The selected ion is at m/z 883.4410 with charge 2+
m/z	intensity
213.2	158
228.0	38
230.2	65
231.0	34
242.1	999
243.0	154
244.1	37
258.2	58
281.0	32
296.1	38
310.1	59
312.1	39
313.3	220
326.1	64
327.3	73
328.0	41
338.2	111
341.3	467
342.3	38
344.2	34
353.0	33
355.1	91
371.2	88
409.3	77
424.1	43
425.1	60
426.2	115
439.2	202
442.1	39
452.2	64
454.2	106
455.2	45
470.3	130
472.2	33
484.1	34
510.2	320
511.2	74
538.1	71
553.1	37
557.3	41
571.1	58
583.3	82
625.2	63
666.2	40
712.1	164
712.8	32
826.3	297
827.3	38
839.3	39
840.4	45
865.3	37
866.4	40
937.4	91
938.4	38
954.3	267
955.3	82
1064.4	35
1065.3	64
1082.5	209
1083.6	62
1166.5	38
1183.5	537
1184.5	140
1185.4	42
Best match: GALVLETQQNSDATYR
Estimated confidence: near certain, 99%
Alternatives: none close
PTMs: none; Elemental formula: C74H120N22O28; Error: +1.8 ppm; Share of listed intensity explained: 66%; Protein match: Putative mannose-6-phosphate isomerase YvyI (yvyI, P39841); Protein's organism: Bacillus subtilis
Matched peaks: 242.1 b3; 313.3 a4; 338.2 y2; 341.3 b4; 426.2 a5; 439.2 y3; 454.2 b5; 455.2 b5 13C; 510.2 y4; 511.2 y4 13C; 583.3 b6; 625.2 y5; 826.3 y7; 827.3 y7 13C; 937.4 y8-NH3; 938.4 y8-NH3 13C; 954.3 y8; 955.3 y8 13C; 1064.4 y9-H2O; 1082.5 y9; 1083.6 y9 13C; 1166.5 y10-NH3; 1183.5 y10; 1184.5 y10 13C

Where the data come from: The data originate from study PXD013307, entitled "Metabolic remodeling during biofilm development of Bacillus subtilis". Sample organism: Bacillus subtilis subsp. subtilis NCIB 3610 = ATCC 6051 = DSM 10. Recorded for this sample: strain: NCIB 3610; material: pellicle biofilm cells; time: 32 h. Protein digestion was performed with trypsin. Fragmentation was carried out by HCD. Low-resolution MS/MS; allow 0.5 m/z on fragment masses.